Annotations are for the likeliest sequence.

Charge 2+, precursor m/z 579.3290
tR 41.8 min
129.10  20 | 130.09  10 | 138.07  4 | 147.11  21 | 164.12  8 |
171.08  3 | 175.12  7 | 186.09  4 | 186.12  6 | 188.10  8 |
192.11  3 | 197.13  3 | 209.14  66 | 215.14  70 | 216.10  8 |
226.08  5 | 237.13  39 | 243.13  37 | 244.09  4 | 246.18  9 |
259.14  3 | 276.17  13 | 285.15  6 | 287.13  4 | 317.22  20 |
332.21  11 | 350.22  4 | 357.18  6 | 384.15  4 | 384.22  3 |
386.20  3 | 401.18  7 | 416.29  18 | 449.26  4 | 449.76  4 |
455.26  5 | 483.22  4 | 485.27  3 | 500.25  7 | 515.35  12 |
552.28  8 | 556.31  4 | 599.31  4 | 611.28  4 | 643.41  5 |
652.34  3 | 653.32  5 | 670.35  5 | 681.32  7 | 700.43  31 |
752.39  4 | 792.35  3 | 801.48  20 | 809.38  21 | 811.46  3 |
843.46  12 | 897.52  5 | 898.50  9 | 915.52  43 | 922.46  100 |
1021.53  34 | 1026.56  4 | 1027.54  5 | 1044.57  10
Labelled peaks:
y_1	147.11
y_2	246.18
y_3	317.22
y_4	416.29
y_5	515.35
y_6	643.41
y_7	700.43
y_8	801.48
y_9	915.52
y_10	1044.57
b_2	243.13
b_3	357.18
y_1-H2O	129.10
y_1-NH3	130.09
y_9-H2O	897.52
y_9-NH3	898.50
y_9-H2O++	449.26
y_9-NH3++	449.76
y_10-H2O	1026.56
y_10-NH3	1027.54
a_2	215.14
internal GQ	186.09
internal NT-CO	188.10
internal NT	216.10
internal EN-H2O	226.08
internal EN	244.09
internal GQV	285.15
internal TGQ	287.13
internal GQVV	384.22
internal TGQV	386.20
internal NTGQ	401.18
Potential peptides: {"LENTGQVVAVK": 0.99}
Modified residues: none; Formula: C50H88N14O17; Calculated monoisotopic mass: 1156.6452 Da; Precursor mass error: -1.5 ppm; Matched intensity: 50%; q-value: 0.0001; Protein match: non-specific serine/threonine protein kinase (Mp_3g18020, A0AAF6B223); Order taken from the database: none
Probably co-isolated: HVIQEFETR (2+), giving y_1 175.12, b_2 237.13, y_2 276.17, b_3 350.22, y_4 552.28, y_5 681.32, y_6 809.38, y_7 922.46, y_8 1021.53

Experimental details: Sampled organism(s): Marchantia polymorpha. Protease used: trypsin. Precursors were fragmented using HCD; instrument: Orbitrap Exploris 480.